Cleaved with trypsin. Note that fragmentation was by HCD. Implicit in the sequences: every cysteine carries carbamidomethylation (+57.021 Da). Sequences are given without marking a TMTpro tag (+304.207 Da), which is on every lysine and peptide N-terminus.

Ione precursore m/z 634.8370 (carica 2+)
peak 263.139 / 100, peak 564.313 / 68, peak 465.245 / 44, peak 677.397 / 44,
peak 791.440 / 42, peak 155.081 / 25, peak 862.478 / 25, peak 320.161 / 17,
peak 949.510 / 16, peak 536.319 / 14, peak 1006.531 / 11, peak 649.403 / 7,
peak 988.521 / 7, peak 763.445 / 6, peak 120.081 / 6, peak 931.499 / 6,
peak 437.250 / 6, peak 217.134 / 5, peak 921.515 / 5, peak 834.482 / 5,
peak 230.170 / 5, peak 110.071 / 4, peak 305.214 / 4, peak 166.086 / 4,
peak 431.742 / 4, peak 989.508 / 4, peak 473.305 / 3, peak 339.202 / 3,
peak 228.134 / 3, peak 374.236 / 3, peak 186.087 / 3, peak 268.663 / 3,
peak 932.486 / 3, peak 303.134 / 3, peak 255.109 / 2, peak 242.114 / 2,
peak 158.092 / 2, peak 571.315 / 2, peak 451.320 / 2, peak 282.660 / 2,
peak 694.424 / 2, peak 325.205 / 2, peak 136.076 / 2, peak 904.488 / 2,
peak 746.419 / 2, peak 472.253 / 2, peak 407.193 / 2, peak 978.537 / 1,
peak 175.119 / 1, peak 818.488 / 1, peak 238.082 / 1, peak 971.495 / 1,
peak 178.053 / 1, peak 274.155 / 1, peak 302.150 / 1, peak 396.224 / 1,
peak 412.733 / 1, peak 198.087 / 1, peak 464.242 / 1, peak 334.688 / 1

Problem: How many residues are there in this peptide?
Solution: It has 9 residues.

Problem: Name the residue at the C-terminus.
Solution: That is phenylalanine (F).

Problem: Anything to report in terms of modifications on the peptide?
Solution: None to report.

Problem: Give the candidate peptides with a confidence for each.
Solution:
1) CVINASGPF (0.99)

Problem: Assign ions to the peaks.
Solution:
  120.081 imm. F
  155.081 int GP
  158.092 int NA-CO
  166.086 y1+
  186.087 int NA
  228.134 int IN
  242.114 int SGP
  263.139 y2+
  302.150 y3-H2O+
  305.214 tag ion
  320.161 y3+
  407.193 y4+
  437.250 a1+
  465.245 b1+
  536.319 a2+
  564.313 b2+
  649.403 a3+
  677.397 b3+
  763.445 a4+
  791.440 b4+
  834.482 a5+
  862.478 b5+
  921.515 a6+
  931.499 b6-H2O+
  932.486 b6-NH3+
  949.510 b6+
  978.537 a7+
  988.521 b7-H2O+
  989.508 b7-NH3+
  1006.531 b7+

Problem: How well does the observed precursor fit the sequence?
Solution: The calculated m/z comes out at 634.8351, for an error of +3.1 ppm.